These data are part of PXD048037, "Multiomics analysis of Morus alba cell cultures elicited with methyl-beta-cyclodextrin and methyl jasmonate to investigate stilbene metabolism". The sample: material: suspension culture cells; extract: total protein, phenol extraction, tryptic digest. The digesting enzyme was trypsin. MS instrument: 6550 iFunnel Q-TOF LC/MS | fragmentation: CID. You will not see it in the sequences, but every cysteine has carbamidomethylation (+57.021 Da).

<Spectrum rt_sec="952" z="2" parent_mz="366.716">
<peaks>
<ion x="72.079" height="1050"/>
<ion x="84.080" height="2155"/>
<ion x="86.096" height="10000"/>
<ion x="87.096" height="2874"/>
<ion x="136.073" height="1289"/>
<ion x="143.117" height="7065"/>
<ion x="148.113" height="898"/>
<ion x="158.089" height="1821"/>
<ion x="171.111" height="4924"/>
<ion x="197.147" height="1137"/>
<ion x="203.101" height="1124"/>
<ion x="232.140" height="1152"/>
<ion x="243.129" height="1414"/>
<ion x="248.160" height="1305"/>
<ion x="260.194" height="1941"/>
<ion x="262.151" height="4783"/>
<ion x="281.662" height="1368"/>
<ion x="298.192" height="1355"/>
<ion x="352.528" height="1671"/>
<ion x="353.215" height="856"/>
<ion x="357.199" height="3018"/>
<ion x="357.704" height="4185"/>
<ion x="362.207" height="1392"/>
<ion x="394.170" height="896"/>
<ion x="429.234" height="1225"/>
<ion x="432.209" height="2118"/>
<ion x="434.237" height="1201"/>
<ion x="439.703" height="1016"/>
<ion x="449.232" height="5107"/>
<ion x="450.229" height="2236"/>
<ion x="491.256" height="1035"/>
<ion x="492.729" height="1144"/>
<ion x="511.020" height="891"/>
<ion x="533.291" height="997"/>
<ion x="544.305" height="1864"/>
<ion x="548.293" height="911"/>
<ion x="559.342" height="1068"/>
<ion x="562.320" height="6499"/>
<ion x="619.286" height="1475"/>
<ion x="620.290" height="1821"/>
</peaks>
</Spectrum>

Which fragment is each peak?
248.160 = y(2); 362.207 = y(3); 449.232 = y(4); 562.320 = y(5); 281.662 = y(5)^2+; 171.111 = b(2); 432.209 = y(4)-NH3; 544.305 = y(5)-H2O; 353.215 = b(4)-H2O; 143.117 = a(2); 357.704 = precursor-H2O^2+; 84.080 = immonium K-NH3; 86.096 = immonium L/I

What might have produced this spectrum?
GLISNTK, probability 90%

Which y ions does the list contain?
y2, y3, y4 and y5.

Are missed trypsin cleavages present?
No, none.

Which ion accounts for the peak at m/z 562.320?
mz=562.320; ion=y(5); description=the last 5 residues (ISNTK), charge 1+

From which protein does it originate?
Putative S-adenosylmethionine-dependent methyltransferase (L484_019320, W9QWN6, Morus notabilis), residues 228 to 234.